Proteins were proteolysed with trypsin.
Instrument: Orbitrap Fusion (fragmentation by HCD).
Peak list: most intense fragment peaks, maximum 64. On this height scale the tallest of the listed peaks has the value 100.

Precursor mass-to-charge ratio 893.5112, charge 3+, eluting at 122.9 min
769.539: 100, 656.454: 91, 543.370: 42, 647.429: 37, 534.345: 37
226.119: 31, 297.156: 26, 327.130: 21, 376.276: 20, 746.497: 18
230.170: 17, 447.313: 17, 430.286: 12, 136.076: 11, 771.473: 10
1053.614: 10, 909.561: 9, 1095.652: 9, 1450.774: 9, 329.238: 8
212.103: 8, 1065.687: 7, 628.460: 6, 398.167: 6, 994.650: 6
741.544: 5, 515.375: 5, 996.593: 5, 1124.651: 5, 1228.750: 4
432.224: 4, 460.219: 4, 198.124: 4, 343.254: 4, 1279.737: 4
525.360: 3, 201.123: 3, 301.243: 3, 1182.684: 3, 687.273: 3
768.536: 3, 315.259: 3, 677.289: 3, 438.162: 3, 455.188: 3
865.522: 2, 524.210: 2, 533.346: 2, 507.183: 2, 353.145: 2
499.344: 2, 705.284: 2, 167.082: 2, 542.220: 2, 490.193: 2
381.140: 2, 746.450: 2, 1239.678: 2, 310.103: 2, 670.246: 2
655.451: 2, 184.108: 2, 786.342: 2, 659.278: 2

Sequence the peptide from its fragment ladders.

The precursor ion at m/z 893.5112 carries charge 3+, so its neutral mass is 2677.512 Da.

y-ion series, C-terminus onward, starting at 19.018 (water plus a proton):
y1 376.276: +357.258 = K(+229.16)
y2 447.313: +71.037 = A
y3 534.345: +87.032 = S
y4 647.429: +113.084 = L/I
y5 746.497: +99.068 = V
y6 909.561: +163.064 = Y
y7 996.593: +87.032 = S
y8 1053.614: +57.021 = G
y9 1124.651: +71.037 = A
y10 1239.678: +115.027 = D
y12 1450.774: +211.096 = a mass that would fit N + P
From the final y ion to the full peptide (MH+): 1227.75 = a gap, left open

The b-ion series, read from the N-terminus, with a start of 1.007 (one proton):
b1 329.238: +328.231 = V with the terminal +229.16
b2 430.286: +101.048 = T
b3 543.370: +113.084 = L/I
b4 656.454: +113.084 = L/I
b5 769.539: +113.085 = L/I
b7 994.650: +225.111 = a mass that would fit P + Q
b8 1065.687: +71.037 = A
b9 1228.750: +163.063 = Y

Partial sequence: [+229.1629]-VTLLL<225.111>AY<211.096>DAGSYVLSAK[+229.1629]. I and L are not distinguished.

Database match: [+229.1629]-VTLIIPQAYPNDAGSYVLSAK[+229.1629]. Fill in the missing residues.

225.111 Da is PQ, whose residues add up to 225.111.
211.096 Da is PN, whose residues add up to 211.096.
The peptide's calculated mass is 2677.510 Da.

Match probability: 99%
Fragment annotation: 136.076 -> Imm-Y | 184.108 -> internal-PN-CO | 198.124 -> internal-PQ-CO | 201.123 -> internal-LS | 212.103 -> internal-PN | 226.119 -> internal-PQ | 230.170 -> whole tag | 297.156 -> internal-PQA | 301.243 -> a1 | 327.130 -> internal-PND | 329.238 -> b1 | 376.276 -> y1 | 398.167 -> internal-PNDA | 430.286 -> b2 | 447.313 -> y2 | 455.188 -> internal-PNDAG | 460.219 -> internal-PQAY | 490.193 -> internal-YPND | 515.375 -> a3 | 525.360 -> b3-H2O | 534.345 -> y3 | 542.220 -> internal-PNDAGS | 543.370 -> b3 | 628.460 -> a4 | 647.429 -> y4 | 656.454 -> b4 | 741.544 -> a5 | 746.497 -> y5 | 769.539 -> b5 | 909.561 -> y6 | 994.650 -> b7 | 996.593 -> y7 | 1053.614 -> y8 | 1065.687 -> b8 | 1124.651 -> y9 | 1228.750 -> b9 | 1239.678 -> y10 | 1450.774 -> y12